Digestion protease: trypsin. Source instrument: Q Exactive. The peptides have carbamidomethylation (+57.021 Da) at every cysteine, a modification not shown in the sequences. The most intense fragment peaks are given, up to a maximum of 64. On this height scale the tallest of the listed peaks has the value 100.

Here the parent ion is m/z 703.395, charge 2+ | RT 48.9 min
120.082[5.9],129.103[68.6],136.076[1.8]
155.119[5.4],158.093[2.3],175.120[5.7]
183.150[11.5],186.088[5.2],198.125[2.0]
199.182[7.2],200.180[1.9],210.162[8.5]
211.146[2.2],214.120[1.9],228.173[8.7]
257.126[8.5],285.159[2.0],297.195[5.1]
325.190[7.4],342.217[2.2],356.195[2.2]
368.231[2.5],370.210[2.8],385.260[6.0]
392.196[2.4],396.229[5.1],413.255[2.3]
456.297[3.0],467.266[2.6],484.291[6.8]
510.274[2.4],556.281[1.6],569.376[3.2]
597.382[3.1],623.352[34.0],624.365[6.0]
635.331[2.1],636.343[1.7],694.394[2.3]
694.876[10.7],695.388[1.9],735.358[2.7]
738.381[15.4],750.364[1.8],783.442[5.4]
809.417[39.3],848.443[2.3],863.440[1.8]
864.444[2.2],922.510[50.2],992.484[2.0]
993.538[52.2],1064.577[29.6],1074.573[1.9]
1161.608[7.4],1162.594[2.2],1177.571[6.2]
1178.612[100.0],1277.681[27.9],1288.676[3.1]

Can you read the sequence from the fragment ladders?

The precursor sits at m/z 703.395 with charge 2+, so the neutral mass is 1404.775 Da.

y ladder (C-terminus first), start = water + proton (19.018):
y1 175.120: +156.102 = R
y? 510.274: +335.154 = residues left unassigned
y? 623.352: +113.078 = L/I
y? 738.381: +115.029 = D
y? 809.417: +71.036 = A
y? 922.510: +113.093 = L/I
y? 993.538: +71.028 = A
y? 1064.577: +71.039 = A
y? 1178.612: +114.035 = N
y? 1277.681: +99.069 = V
Difference between MH+ and the last y ion: 128.10 = K

The b series is read from the N-terminus and starts from a proton (1.007):
b2 228.173: +227.166 = a gap, perhaps K + V
b3 342.217: +114.044 = N
b4 413.255: +71.038 = A
b5 484.291: +71.036 = A
b6 597.382: +113.091 = L/I
b? 783.442: +186.060 = a gap, perhaps W, or A + D, or E + G

Result: KVNAALADL[gap 335.154]R, incomplete where a mass is shown. L stands for leucine or isoleucine, which have the same mass.

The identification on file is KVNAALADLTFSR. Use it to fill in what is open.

The gap of 335.154 is TFS, calculated 335.148.
Calculated mass 1404.773 Da; observed 1404.775 Da.

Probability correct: 0.99
Peaks accounted for:
ion	m/z
y1+	175.120
y4+	510.274
y5+	623.352
y6+	738.381
y7+	809.417
y8+	922.510
y9+	993.538
y10+	1064.577
y11+	1178.612
y12+	1277.681
b2+	228.173
b3+	342.217
b4+	413.255
b5+	484.291
b6+	597.382
b8+	783.442
y1-NH3+	158.093
y3-NH3+	392.196
y11-NH3+	1161.608
b2-H2O+	210.162
b2-NH3+	211.146
b3-NH3+	325.190
b4-NH3+	396.229
b5-NH3+	467.266
a2+	200.180
a4+	385.260
a5+	456.297
a6+	569.376
precursor-H2O++	694.394
precursor-NH3++	694.876
NA internal	186.088
VN internal	214.120
NAA internal	257.126
VNA internal	285.159
VNAA internal	356.195
NAAL internal	370.210
imm(F)	120.082